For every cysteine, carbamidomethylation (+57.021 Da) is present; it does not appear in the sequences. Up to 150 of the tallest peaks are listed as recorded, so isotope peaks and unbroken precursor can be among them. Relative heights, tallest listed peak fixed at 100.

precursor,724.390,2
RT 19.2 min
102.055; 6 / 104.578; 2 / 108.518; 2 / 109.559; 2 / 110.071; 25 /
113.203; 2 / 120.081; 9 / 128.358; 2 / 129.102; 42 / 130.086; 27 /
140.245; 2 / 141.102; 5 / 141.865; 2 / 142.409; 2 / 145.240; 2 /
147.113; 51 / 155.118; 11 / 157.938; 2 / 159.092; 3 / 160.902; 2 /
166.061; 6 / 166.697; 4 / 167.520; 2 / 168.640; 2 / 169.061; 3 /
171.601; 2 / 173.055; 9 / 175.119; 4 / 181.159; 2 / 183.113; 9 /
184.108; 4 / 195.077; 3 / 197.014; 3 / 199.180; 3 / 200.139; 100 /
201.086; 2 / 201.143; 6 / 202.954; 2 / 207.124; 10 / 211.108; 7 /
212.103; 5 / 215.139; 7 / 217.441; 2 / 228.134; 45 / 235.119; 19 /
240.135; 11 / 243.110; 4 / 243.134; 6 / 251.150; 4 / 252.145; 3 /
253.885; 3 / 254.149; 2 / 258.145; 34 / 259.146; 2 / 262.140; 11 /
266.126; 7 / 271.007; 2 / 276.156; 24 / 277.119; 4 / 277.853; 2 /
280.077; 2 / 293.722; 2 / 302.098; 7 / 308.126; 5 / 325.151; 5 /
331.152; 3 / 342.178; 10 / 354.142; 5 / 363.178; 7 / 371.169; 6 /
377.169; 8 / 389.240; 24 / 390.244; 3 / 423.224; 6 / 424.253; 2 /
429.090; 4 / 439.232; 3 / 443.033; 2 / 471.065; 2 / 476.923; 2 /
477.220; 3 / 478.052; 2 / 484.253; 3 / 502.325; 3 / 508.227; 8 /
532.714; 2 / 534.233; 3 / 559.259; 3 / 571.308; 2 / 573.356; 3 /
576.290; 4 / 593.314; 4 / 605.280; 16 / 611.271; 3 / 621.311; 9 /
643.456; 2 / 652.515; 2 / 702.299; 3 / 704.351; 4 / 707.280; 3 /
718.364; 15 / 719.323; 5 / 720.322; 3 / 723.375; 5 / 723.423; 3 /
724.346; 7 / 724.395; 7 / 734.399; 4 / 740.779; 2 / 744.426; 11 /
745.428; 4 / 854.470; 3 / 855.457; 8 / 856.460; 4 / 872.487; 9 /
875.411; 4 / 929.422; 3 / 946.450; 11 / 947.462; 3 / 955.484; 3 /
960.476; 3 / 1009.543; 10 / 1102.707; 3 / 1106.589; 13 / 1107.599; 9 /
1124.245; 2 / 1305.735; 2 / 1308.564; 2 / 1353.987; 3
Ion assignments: a2+ = 200.139, y1+ = 147.113, b2+ = 228.134, y1-H2O+ = 129.102, y2-H2O+ = 258.145, y1-NH3+ = 130.086, immonium H = 110.071, y2+ = 276.156, y3+ = 389.240, PH internal = 235.119, PHQGNA internal = 605.280, y10+ = 1106.589, y7+ = 744.426, b9+ = 946.450, b3+ = 342.178, y9+ = 1009.543, PH-CO internal = 207.124, y10+ iso1 = 1107.599, y8+ = 872.487, y8-NH3+ = 855.457, HQ internal = 266.126, PHQ internal = 363.178, b2-NH3+ = 211.108, LE-CO internal = 215.139, LE internal = 243.134, a2+ iso1 = 201.143, QGNA internal = 371.169, immonium E = 102.055, NP internal = 212.103, b3-NH3+ = 325.151, b5+ = 576.290, y8-NH3+ iso1 = 856.460, b6+ = 704.351, NP-CO internal = 184.108, GNA internal = 243.110, b8+ = 875.411, y7+ iso1 = 745.428, y8-H2O+ = 854.470, b4+ = 439.232, y4+ = 502.325, y5+ = 573.356, NPHQ internal = 477.220, y3+ iso1 = 390.244, b9-NH3+ = 929.422, b5-NH3+ = 559.259, y2-H2O+ iso1 = 259.146
Proposed peptides:
#1 NINPHQGNAILEK, 99%
Molecular formula: C62H102N20O20; Intensity explained: 66%; From protein: Sodium/hydrogen exchanger 9 (SLC9A9, Q8IVB4); Protein positions: 114-126; Species: Homo sapiens; Precursor neutral mass: 1446.765 Da; Order not shown by the fragments: N1-I2, G7-N8

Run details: This sample is of Homo sapiens origin. Conditions of this sample: clinical group: histologically normal; time: adult; material: platelets; extract: basic reversed-phase peptide fractionation; method: basic reversed-phase fractionation, LTQ Orbitrap Velos; fraction: 17. Fragmentation: HCD.